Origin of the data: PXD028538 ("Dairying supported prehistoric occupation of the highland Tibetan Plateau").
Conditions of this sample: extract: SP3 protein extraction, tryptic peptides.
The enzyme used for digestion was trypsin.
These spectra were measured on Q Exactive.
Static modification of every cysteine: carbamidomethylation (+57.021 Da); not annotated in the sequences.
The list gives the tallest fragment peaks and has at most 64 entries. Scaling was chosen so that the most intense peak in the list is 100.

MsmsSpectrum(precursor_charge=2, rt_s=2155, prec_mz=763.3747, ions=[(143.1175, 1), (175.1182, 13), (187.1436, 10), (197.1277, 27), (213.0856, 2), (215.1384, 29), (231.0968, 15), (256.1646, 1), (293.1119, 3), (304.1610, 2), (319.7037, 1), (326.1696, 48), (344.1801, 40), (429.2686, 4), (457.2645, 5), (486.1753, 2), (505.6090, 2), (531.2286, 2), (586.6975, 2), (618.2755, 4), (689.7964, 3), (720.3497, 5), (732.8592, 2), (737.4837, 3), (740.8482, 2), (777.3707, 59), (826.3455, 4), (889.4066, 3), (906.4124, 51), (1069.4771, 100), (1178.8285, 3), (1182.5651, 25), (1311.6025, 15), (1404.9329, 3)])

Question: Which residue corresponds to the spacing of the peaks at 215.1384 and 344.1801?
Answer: A residue mass of 129.0426, that of glutamine (Q) with deamidation, matches the observed gap of 129.0417.

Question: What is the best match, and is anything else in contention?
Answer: ITQ(+0.98)IYEGTSEVQ(+0.98)R (prob. 99%)

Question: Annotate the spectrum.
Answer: 175.1182 y1, 187.1436 a2, 197.1277 b2-H2O, 213.0856 TQ(+0.98)-H2O internal, 215.1384 b2, 231.0968 TQ(+0.98) internal, 293.1119 YE internal, 304.1610 y2, 326.1696 b3-H2O, 344.1801 b3, 429.2686 a4, 457.2645 b4, 720.3497 y6, 777.3707 y7, 906.4124 y8, 1069.4771 y9, 1182.5651 y10, 1311.6025 y11

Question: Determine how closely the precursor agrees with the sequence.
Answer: From the calculated m/z, 763.3727, an error of +2.7 ppm follows.